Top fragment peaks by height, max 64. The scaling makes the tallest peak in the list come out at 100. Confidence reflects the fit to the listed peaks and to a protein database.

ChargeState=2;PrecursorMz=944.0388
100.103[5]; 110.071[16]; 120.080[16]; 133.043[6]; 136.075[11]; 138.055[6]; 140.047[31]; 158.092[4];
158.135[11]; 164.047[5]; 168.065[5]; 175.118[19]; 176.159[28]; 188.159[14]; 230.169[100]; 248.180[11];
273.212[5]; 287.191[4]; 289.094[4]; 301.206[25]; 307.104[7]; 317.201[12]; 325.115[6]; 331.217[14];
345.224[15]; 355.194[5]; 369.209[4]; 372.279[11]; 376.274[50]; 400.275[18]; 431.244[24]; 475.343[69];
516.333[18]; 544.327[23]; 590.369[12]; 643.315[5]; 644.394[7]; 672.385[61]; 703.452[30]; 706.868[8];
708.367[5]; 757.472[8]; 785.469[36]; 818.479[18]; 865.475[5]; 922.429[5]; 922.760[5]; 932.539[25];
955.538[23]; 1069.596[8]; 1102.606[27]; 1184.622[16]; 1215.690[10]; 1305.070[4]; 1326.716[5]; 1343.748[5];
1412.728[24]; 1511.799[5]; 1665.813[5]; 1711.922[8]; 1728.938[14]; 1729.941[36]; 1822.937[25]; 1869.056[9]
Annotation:
376.274,y1 +K(tmt)
475.343,y2 +V
590.369,y3 +D
703.452,y4 +L
818.479,y5 +D
955.538,y6 +H
1102.606,y7 +F
1215.690,y8 +I
1343.748,y9 +Q
317.201,b1 +(tmt)-S
431.244,b2 +N
544.327,b3 +I
672.385,b4 +Q
785.469,b5 +I
932.539,b6 +F
1069.596,b7 +H
1184.622,b8 +D
1412.728,b10 +LD
706.868,b10(2+)
1511.799,b11 +V
1326.716,y9-NH3
516.333,a3
644.394,a4
757.472,a5
110.071,Imm-H
120.080,Imm-F
230.169,tag ion
Sequences that fit:
  (tmt)-SNIQIFHDLDVK(tmt): confident, 99%
Calculated mass: 1886.0667 Da; Source protein: Uncharacterized protein (NEMVEDRAFT_v1g214879, A7SNB0); Order not shown by the fragments: none

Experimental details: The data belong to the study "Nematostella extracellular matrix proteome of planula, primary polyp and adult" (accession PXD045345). The sample derives from Nematostella vectensis. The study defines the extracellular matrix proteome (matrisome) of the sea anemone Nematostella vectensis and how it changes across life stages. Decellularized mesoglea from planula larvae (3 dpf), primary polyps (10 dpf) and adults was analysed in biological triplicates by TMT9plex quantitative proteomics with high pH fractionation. Recorded for this sample: material: decellularized mesoglea (extracellular matrix). Digestion of the proteins employed trypsin. Which instrument? Q Exactive.